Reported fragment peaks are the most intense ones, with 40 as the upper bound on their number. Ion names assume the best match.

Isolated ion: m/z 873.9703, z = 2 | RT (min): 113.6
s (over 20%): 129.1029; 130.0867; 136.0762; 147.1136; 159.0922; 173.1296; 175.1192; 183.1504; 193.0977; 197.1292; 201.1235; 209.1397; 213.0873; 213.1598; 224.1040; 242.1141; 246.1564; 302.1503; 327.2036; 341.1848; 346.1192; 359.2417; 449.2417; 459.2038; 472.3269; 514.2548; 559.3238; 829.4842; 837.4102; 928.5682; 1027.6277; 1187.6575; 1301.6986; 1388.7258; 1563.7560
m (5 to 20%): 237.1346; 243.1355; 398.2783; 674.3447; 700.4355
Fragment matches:
- 1388.7258: y12
- 242.1141: b3-H2O
- 928.5682: y8
- 1027.6277: y9
- 829.4842: y7
- 1187.6575: y10
- 1301.6986: y11
- 341.1848: b4-H2O
- 359.2417: y3
- 246.1564: y2
- 175.1192: y1
- 472.3269: y4
- 700.4355: y6
Likeliest peptide: GTTVSNC(+57.02)VVEEVLLAR
How sure: 90%
Mods: carbamidomethylation on C7; Elemental formula: C73H127N21O26S; Precursor mass error: +15.9 ppm; Matched intensity: 39%; Bond coverage: 11 of 15; Source protein: Gelsolin-like domain-containing protein (NEMVEDRAFT_v1g158484, A7RGV0); Position in protein: 173-188; Species: Nematostella vectensis; Stretches of unproven order: G1-V4, E11-V12

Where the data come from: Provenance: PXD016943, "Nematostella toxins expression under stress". Taxon: Nematostella vectensis. The study asks how abiotic stress affects venom (toxin) production in the sea anemone Nematostella vectensis from populations along a latitudinal cline. For proteomics, female polyps from a Massachusetts and a North Carolina population were exposed to a combined stress (heat, salinity, UV) or kept at control conditions, and their proteomes were compared by label-free quantification, with control and stress samples run in pairs and technical triplicates. Enzyme: trypsin. Mass spectrometer: Q Exactive. Fragmentation method: HCD.